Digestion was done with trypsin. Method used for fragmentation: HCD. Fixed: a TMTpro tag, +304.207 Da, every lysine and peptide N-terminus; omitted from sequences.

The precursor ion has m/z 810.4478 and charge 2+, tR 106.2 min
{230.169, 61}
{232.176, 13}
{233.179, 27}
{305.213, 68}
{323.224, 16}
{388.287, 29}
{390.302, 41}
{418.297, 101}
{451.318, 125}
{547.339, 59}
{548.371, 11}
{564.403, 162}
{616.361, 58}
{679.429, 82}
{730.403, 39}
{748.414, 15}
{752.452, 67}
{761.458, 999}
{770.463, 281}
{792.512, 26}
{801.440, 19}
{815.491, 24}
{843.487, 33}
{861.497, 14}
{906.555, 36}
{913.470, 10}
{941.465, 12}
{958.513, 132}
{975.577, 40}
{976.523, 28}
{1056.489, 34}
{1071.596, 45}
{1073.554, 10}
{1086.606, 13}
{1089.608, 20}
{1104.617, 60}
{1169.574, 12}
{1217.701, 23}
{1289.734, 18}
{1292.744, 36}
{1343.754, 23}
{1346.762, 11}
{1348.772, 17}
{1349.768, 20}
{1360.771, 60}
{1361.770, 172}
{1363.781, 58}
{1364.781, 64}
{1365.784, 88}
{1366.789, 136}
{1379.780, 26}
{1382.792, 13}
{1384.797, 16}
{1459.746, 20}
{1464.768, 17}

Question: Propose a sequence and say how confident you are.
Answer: {"LES[Phospho]NIDLK": "99%"}

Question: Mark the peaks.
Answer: precursor-H3PO4^2 = 761.458; y2 = 564.403; b6-H3PO4 = 958.513; y1 = 451.318; b1 = 418.297; y3 = 679.429; cleaved tag = 305.213; y7-H3PO4 = 1104.617; b2 = 547.339; b3-H3PO4 = 616.361; b7-H3PO4 = 1071.596; a1 = 390.302; y6-H3PO4 = 975.577; b4-H3PO4 = 730.403; y5 = 906.555; b6 = 1056.489; b5-H3PO4 = 843.487; y4 = 792.512; precursor-H2O^2 = 801.440; b7 = 1169.574; b5 = 941.465; y6 = 1073.554; a5 = 913.470